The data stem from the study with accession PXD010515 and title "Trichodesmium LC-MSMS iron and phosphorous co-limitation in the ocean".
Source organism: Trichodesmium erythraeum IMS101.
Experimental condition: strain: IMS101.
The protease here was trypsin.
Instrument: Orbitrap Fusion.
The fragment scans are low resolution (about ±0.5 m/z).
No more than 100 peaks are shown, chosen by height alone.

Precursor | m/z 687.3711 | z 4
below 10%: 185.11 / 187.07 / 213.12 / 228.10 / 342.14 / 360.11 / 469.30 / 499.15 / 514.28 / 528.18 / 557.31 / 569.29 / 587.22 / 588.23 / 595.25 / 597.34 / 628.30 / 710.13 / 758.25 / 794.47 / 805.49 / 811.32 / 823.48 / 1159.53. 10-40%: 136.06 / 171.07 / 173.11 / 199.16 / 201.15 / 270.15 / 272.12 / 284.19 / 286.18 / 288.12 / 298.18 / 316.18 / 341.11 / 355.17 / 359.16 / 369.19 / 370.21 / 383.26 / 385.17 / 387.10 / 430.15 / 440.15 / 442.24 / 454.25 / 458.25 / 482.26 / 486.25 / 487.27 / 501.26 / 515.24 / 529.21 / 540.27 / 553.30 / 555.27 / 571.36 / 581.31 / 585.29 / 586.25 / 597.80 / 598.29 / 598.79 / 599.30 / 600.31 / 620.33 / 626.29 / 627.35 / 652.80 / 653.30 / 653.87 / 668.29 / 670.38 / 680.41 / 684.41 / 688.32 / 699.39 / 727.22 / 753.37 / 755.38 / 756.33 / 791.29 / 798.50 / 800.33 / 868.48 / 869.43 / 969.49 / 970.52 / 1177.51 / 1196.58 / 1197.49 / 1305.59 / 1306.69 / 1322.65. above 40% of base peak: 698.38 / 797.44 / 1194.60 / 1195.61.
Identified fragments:
355.17: y3
442.24: y4
555.27: y5
626.29: y6
755.38: y7
868.48: y8
969.49: y9
1194.60: y11
1322.65: y12
316.18: b3
486.25: b5
585.29: b6
698.38: b7
680.41: b7-18
173.11: a2
288.12: a3
458.25: a5
557.31: a6
670.38: a7
797.44: b8 or y15^2
699.39: b7 isotope
756.33: y7 isotope
869.43: y8 isotope
1195.61: y11 isotope
Peptide: VTDVAVLVVAADDGVQPQTIEAISHAK
Reliability: very high, 99%
Formula: C120H200N32O41 | Calculated mass: 2745.4549 Da | Precursor mass error: +0.2 ppm | Measured neutral mass: 2745.455 Da | Residues whose order the peaks leave open: V1-D3, V4-A5, V8-V15, P17-Q18, H25-K27